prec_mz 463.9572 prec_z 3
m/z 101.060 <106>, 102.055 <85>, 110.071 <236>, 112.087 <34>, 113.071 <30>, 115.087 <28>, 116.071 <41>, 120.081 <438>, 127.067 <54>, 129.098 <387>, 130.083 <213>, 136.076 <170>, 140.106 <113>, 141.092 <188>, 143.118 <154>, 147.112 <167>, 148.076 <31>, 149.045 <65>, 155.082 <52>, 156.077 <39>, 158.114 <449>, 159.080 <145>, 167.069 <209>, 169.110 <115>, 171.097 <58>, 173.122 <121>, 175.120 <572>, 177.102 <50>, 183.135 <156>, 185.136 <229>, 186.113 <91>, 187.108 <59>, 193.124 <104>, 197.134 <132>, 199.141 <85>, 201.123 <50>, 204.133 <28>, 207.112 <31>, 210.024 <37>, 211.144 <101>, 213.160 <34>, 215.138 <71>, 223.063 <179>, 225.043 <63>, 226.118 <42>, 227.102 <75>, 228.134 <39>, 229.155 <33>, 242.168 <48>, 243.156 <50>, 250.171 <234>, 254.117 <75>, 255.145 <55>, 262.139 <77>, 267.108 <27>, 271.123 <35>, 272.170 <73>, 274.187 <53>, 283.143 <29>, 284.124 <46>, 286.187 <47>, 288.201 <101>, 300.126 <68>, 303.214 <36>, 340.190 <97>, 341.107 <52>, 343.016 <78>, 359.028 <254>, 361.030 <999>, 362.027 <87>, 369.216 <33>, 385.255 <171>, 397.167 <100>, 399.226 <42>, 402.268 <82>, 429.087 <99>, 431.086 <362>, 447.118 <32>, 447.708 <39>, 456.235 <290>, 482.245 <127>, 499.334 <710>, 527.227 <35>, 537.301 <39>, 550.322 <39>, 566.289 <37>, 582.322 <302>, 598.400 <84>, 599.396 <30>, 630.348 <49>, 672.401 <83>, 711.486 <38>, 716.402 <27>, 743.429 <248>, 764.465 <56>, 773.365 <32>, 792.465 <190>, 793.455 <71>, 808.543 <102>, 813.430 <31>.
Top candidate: KGPE[Carbamidomethyl]LPLVPVKR (long shot, 20%); or [Carbamidomethyl]-KGPELPLVPVKR (long shot, 10%); or K[Carbamidomethyl]GPELPLVPVKR (long shot, 5%); or another sequence or form (likely, 65%)
Too few site-determining ions to place the modification firmly.
Measured neutral mass: 1388.850 Da
Ion assignments, assuming the first: imm R-NH3 112.087, y1 175.120, b4-H2O^2 226.118, y4^2 250.171, y2-NH3 286.187, y2 303.214, b6^2 340.190, y3-NH3 385.255, y4 499.334, b5 582.322, y5 598.400, y6 711.486, a7 764.465, b7 792.465, y7 808.543

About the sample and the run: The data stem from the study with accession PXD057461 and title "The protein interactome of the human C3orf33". Sample source (organism): Homo sapiens. Experimental condition: strain: U2OS; material: cells; genotype: stable expression of 3xFlag-tagged C3orf33; treatment: anti-Flag affinity purification; medium: DMEM high glucose with 10% FBS; extract: anti-Flag bead eluate (3xFlag peptide competition). Protein digestion was performed with trypsin. Recorded on Q Exactive.